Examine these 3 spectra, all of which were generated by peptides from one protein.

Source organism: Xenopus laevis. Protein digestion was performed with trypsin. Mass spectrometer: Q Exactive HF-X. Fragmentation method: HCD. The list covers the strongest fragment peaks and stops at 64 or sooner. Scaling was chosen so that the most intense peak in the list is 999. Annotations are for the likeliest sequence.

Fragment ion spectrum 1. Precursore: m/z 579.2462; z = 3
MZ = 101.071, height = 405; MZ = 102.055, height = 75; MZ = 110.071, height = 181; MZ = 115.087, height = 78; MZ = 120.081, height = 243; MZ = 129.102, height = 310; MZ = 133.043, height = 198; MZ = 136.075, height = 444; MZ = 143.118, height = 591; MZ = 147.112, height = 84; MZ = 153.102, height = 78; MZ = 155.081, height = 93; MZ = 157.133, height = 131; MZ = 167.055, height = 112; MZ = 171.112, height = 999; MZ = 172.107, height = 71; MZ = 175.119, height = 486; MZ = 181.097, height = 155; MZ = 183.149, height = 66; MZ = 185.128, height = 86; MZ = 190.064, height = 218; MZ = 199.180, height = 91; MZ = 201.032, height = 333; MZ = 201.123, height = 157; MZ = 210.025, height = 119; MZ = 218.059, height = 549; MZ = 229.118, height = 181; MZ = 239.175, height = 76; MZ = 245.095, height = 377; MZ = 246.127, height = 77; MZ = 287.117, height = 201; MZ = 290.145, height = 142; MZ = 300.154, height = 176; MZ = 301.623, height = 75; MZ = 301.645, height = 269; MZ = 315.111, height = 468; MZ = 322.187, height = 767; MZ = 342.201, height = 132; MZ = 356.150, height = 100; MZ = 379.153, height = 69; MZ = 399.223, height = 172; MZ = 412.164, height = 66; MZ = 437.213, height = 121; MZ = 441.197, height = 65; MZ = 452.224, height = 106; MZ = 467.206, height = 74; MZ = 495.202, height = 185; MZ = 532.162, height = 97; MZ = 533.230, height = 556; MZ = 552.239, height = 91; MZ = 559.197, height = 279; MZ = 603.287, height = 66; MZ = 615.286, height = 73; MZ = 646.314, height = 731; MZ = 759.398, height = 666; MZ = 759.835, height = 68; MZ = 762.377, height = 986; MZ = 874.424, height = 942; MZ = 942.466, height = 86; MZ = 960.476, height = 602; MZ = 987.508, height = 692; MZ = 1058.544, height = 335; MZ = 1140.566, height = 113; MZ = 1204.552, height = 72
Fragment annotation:
m/z 175.12: y1
m/z 322.19: y2
m/z 437.21: y3
m/z 552.24: y4
m/z 762.38: y6
m/z 960.48: y8
m/z 759.84: y13^2
m/z 218.06: b2
m/z 315.11: b3
m/z 532.16: b5
m/z 942.47: y8-18
m/z 1140.57: y10-64
m/z 190.06: a2
m/z 287.12: a3
m/z 412.16: int PGC(+57.02)P
m/z 441.20: int PLDD
m/z 559.20: int PGC(+57.02)PM(+15.99)
m/z 120.08: immonium F
m/z 133.04: immonium C(cam)
Peptide: GC(+57.02)PGC(+57.02)PM(+15.99)PTPLDDFR
Certainty: secure

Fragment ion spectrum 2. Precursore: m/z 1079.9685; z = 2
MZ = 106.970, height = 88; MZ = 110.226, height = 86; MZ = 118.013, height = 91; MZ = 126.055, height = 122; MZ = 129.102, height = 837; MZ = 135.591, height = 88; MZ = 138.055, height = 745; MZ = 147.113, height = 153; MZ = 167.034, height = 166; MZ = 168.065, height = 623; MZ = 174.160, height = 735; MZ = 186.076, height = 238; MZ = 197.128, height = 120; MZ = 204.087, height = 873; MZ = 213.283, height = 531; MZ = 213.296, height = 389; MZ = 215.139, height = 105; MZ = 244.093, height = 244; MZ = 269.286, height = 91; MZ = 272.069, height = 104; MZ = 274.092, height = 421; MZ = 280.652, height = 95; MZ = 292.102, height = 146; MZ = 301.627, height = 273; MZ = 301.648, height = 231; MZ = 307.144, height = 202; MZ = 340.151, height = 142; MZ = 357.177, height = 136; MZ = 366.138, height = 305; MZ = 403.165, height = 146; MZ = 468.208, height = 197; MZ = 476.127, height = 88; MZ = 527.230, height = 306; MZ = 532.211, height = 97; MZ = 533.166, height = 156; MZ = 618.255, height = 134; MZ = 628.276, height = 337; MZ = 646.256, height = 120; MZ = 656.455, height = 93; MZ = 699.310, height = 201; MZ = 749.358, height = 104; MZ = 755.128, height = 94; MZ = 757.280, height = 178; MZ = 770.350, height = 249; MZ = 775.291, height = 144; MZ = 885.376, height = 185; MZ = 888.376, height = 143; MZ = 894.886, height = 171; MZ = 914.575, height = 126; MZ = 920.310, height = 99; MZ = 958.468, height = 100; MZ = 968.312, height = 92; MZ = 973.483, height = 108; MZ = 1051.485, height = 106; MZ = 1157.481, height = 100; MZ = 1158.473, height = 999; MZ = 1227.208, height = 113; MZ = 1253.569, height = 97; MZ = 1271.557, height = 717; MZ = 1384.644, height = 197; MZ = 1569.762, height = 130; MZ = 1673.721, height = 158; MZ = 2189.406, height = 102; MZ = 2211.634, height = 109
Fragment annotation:
m/z 147.11: y1
m/z 307.14: y2
m/z 527.23: y4
m/z 628.28: y5
m/z 699.31: y6
m/z 770.35: y7
m/z 885.38: y8
m/z 1158.47: y11
m/z 1271.56: y12
m/z 1384.64: y13
m/z 1673.72: y15
m/z 646.26: b5
m/z 775.29: b6
m/z 888.38: b7
m/z 129.10: y1-18
m/z 340.15: b3-18
m/z 468.21: b4-18
m/z 757.28: b6-18
m/z 215.14: a2
m/z 618.26: a5
m/z 357.18: int LDQ
m/z 403.17: int C(+57.02)EI
m/z 533.17: int DQC(+57.02)E
Peptide: ELDQC(+57.02)EILGSEDAATGYC(+57.02)K
Certainty: secure

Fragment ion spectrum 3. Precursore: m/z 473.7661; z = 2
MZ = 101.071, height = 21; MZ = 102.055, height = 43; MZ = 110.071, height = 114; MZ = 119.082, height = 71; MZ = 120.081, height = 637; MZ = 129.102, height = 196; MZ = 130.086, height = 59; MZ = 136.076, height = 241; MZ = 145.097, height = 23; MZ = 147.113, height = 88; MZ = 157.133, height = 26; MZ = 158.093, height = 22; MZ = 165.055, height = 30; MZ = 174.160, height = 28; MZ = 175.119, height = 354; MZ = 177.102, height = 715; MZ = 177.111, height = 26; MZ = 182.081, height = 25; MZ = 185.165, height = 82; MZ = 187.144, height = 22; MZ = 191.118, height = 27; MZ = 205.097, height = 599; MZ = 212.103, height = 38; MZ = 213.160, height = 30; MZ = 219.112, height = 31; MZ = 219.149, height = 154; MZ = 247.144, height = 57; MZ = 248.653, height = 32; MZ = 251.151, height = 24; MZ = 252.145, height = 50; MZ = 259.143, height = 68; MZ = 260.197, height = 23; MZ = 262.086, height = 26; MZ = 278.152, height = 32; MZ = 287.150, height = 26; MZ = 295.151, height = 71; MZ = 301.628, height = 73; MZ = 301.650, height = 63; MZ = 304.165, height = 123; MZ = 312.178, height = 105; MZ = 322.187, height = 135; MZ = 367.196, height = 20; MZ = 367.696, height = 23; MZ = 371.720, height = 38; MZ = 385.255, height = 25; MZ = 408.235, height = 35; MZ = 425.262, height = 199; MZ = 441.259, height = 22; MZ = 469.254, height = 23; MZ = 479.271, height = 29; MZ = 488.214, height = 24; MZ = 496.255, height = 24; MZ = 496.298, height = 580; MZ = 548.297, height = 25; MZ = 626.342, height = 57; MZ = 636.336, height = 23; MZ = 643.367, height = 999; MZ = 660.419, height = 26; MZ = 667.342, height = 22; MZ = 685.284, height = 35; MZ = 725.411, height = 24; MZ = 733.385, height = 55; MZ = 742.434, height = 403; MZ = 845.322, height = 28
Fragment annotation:
m/z 175.12: y1
m/z 312.18: y2
m/z 425.26: y3
m/z 496.30: y4
m/z 248.65: y4^2
m/z 643.37: y5
m/z 322.19: y5^2
m/z 742.43: y6
m/z 371.72: y6^2
m/z 205.10: b2
m/z 304.17: b3
m/z 158.09: y1-17
m/z 295.15: y2-17
m/z 408.24: y3-17
m/z 479.27: y4-17
m/z 626.34: y5-17
m/z 725.41: y6-17
m/z 177.10: a2
m/z 191.12: int FA-28
m/z 219.11: int FA
m/z 219.15: int FV-28
m/z 247.14: int FV
m/z 251.15: int LH
m/z 469.25: int FALH
m/z 110.07: immonium H
m/z 120.08: immonium F
Peptide: GFVFALHR
Certainty: secure

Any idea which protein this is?
Fetuin-B (fetub.L, A0A1L8GA27).

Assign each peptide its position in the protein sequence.
GFVFALHR (59-66), GCPGCPMPTPLDDFR (147-161), ELDQCEILGSEDAATGYCK (220-238).

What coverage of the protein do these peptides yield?
10% of the protein: 42 of 429 residues.